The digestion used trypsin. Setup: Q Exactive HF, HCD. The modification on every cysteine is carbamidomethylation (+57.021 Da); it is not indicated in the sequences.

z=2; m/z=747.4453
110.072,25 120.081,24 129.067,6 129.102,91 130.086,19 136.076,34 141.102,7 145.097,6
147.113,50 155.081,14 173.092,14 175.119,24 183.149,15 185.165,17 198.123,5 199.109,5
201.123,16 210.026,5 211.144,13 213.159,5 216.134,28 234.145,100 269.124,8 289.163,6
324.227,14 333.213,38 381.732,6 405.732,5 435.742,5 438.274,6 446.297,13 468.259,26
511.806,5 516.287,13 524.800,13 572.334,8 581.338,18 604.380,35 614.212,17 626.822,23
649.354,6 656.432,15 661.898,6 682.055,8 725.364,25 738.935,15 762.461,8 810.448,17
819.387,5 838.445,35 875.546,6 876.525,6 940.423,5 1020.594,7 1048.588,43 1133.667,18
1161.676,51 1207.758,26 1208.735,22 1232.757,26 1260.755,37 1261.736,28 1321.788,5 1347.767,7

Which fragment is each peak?
147.11 -> y1+, 234.15 -> y2+, 333.21 -> y3+, 446.30 -> y4+, 656.43 -> y6+, 1207.76 -> y11+, 604.38 -> y11++, 1321.79 -> y12+, 173.09 -> b2+, 725.36 -> b7+, 838.45 -> b8+, 468.26 -> b9++, 1048.59 -> b10+, 524.80 -> b10++, 1161.68 -> b11+, 581.34 -> b11++, 1260.76 -> b12+, 1347.77 -> b13+, 129.10 -> y1-H2O+, 130.09 -> y1-NH3+, 216.13 -> y2-H2O+, 155.08 -> b2-H2O+, 269.12 -> b3-H2O+, 516.29 -> b10-NH3++, 572.33 -> b11-H2O++, 145.10 -> a2+, 1020.59 -> a10+, 738.94 -> p-NH3++, 183.15 -> IP-CO internal, 185.17 -> LV-CO internal, 211.14 -> IP internal, 213.16 -> LV internal, 324.23 -> IPL internal

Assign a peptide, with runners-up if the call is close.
{"ATNPANRIPLLVSK": "99%"}

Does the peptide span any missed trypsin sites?
1 (after R7).

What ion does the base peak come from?
m/z 234.145 is due to y2+, that is, the last 2 residues (SK), charge 1+.